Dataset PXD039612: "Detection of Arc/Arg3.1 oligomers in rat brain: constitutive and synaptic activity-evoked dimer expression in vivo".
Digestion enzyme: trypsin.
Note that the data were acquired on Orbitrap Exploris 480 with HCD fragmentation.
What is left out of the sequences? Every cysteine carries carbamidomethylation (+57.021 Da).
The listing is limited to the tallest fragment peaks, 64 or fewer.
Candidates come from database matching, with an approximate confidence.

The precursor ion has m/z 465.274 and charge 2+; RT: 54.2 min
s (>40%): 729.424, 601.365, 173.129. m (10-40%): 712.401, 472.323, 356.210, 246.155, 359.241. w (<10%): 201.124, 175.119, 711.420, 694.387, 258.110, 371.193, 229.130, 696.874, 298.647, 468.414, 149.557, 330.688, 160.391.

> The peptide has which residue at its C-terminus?
Arginine, R.

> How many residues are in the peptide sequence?
Residue count: 8.

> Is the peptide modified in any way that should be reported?
No modifications to list.

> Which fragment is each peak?
175.119,y1
246.155,y2
359.241,y3
472.323,y4
601.365,y5
729.424,y6
201.124,b2
229.130,y2-NH3
711.420,y6-H2O
712.401,y6-NH3
356.210,y6-H2O++
173.129,a2
258.110,internal QE
371.193,internal LQE

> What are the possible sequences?
1. SLQELLAR	near certain, 99%

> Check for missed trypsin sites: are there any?
It has none.

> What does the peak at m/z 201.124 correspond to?
The ion b2 gives the peak at m/z 201.124; it corresponds to the first 2 residues (SL), charge 1+.

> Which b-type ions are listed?
b2.

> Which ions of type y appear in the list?
y1, y2, y3, y4, y5 and y6.